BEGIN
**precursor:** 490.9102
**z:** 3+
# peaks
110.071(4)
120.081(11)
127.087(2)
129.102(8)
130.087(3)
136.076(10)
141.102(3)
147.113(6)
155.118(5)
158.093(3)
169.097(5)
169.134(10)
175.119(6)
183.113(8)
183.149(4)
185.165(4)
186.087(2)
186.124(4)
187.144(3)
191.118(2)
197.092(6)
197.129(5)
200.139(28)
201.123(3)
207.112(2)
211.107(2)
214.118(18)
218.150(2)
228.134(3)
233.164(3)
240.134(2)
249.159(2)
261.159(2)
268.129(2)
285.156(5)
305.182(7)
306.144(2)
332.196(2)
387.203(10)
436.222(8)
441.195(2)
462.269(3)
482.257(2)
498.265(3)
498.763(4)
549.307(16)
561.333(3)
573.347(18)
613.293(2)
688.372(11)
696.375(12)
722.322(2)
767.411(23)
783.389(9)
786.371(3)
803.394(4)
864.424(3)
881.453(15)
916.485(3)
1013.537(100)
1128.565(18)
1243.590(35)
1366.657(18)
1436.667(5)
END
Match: NLDDPIDDERLR
Match probability: 0.99
Mods: none; Formula: C60H99N19O24; Theoretical neutral mass: 1469.7110 Da; Error: -1.5 ppm; Share of listed intensity explained: 46%; Cleavages seen: 8 of 11; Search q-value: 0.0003
Marked peaks: y1 at 175.119 | y4 at 573.347 | y5 at 688.372 | y6 at 803.394 | y7 at 916.485 | y8 at 1013.537 | y9 at 1128.565 | y10 at 1243.590 | b2 at 228.134 | y1-NH3 at 158.093 | y6-NH3 at 786.371 | y8-H2O²⁺ at 498.265 | y8-NH3²⁺ at 498.763 | y10-H2O²⁺ at 613.293 | b2-NH3 at 211.107 | a2 at 200.139 | internal LDDP at 441.195

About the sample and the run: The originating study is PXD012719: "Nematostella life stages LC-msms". Source organism: Nematostella vectensis. Cleavage enzyme: trypsin. The instrument in this experiment was Q Exactive. Peaks come from MaxQuant's processed lists, in which most multiply charged fragments are given as 1+.